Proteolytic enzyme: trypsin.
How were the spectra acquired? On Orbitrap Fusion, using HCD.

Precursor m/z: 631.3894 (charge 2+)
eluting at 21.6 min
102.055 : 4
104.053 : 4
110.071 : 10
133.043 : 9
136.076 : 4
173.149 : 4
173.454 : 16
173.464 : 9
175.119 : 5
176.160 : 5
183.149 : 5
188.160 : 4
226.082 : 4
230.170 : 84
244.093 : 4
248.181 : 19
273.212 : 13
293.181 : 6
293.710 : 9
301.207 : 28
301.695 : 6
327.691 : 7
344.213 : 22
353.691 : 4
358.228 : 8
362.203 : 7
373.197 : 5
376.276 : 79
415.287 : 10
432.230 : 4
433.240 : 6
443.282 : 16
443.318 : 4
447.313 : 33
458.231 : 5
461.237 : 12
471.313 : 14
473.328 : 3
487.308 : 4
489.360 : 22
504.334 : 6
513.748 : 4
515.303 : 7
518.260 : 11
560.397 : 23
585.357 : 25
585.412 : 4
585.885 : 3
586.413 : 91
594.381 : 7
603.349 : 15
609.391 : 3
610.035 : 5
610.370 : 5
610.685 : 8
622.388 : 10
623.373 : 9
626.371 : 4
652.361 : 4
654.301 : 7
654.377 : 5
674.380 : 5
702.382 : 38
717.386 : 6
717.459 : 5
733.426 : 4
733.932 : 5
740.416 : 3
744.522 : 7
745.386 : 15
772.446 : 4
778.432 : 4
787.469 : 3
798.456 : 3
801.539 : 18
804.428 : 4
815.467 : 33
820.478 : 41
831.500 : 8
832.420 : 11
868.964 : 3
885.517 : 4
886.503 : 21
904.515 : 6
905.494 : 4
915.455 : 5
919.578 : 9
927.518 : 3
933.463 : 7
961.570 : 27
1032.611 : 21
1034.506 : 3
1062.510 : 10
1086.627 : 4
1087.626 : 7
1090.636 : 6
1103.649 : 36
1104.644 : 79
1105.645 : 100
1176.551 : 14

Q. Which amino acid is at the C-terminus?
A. Lysine (K).

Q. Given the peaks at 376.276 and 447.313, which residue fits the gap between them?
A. The two peaks differ by 71.037; this matches alanine (A), residue mass 71.037.

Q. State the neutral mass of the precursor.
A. A neutral mass of 1260.764 Da follows from (m/z − 1.00728) × 2.

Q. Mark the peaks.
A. 376.28 (y1) | 447.31 (y2) | 560.40 (y3) | 744.52 (y5) | 801.54 (y6) | 961.57 (y7) | 301.21 (b1) | 461.24 (b2) | 518.26 (b3) | 702.38 (b5) | 815.47 (b6) | 886.50 (b7) | 273.21 (a1) | 433.24 (a2) | 787.47 (a6) | 622.39 (prec-H2O^2) | 133.04 (immonium C(cam)) | 230.17 (intact tag)

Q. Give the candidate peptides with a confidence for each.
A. (+229.16)-AC(+57.02)GLALAK(+229.16) (fairly high)
Likely also present: (+229.16)-AGLNC(+57.02)STENMPIK(+229.16), charge 3, m/z 631.67; its peaks: 358.23 (b2) | 471.31 (b3) | 489.36 (y2) | 585.36 (b4) | 586.41 (y3) | 745.39 (b5) | 831.50 (y5) | 832.42 (b6) | 933.46 (b7) | 1062.51 (b8) | 1176.55 (b9)